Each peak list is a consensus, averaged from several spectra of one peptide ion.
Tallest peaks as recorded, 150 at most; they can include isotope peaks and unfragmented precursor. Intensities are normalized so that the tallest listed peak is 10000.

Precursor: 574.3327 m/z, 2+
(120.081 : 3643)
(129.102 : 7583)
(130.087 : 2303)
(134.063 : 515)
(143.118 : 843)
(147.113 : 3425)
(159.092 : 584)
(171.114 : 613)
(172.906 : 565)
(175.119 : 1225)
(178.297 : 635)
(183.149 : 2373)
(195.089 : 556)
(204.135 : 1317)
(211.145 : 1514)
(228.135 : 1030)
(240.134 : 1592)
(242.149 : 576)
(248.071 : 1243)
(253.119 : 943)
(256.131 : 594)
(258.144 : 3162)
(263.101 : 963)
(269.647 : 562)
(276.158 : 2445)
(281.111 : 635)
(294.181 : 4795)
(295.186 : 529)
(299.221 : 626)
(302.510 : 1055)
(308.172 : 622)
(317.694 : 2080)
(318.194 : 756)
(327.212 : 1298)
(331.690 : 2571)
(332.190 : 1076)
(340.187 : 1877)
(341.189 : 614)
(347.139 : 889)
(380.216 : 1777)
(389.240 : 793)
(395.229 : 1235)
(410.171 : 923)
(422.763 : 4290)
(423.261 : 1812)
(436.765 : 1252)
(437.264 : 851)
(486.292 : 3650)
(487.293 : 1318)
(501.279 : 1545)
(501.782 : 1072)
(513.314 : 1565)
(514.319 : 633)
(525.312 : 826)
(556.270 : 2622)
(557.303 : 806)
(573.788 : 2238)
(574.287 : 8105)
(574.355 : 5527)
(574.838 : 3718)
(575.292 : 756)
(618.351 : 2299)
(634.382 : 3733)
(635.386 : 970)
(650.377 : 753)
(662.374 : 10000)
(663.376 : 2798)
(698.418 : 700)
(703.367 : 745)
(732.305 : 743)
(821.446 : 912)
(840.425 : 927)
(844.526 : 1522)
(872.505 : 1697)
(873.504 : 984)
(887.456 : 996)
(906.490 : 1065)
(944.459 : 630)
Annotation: y1+ (147.113), y2+ (276.158), y3+ (389.240), y4+ (486.292), y7+ (821.446), b2+ (171.114), b3+ (327.212), b5+ (525.312), b6+ (662.374), b6++ (331.690), b7++ (380.216), b8+ (872.505), b8++ (436.765), b9++ (501.279), y1-H2O+ (129.102), y1-NH3+ (130.087), y2-H2O+ (258.144), a2+ (143.118), a3+ (299.221), a6+ (634.382), a8+ (844.526), internal-PLE (340.187), b6++ isotope (332.190), internal-PLE isotope (341.189), b8++ isotope (437.264), y4+ isotope (487.293), b9++ isotope (501.782), a6+ isotope (635.386), b6+ isotope (663.376), b8+ isotope (873.504)
Sequence: GLRPTHPLEK
P(correct): 99%
Calculated monoisotopic mass: 1146.6509 Da; Share of listed intensity explained: 46%; Cleavages seen: 7 of 9; Species: Escherichia coli

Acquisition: The specimen is from Escherichia coli. Ions fragmented via HCD.